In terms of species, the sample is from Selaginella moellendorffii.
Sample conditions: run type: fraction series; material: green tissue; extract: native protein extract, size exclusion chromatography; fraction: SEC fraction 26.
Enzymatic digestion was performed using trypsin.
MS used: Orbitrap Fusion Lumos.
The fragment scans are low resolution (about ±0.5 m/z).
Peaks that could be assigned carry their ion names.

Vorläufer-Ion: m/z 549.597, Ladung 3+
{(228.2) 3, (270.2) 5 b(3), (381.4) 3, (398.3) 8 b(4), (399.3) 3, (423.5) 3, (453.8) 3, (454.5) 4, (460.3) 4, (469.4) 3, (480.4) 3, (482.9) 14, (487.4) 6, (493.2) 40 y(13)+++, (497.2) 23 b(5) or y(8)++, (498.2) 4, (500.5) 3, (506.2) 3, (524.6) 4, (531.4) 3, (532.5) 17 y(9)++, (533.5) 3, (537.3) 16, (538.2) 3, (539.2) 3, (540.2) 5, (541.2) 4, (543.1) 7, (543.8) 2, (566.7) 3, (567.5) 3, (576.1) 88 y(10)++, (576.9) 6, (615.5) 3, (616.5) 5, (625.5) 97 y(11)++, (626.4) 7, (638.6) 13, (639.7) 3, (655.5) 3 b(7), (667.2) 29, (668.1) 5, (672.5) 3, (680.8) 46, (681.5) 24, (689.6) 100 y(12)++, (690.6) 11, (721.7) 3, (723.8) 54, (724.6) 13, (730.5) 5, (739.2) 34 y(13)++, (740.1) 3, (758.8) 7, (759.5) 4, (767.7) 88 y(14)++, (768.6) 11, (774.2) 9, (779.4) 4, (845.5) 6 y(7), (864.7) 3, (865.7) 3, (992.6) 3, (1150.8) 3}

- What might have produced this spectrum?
  LGVQVSAFDDDTHSR (prob. 99%)

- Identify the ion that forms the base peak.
  It is y(12)++ at m/z 689.6: the last 12 residues (QVSAFDDDTHSR), charge 2+.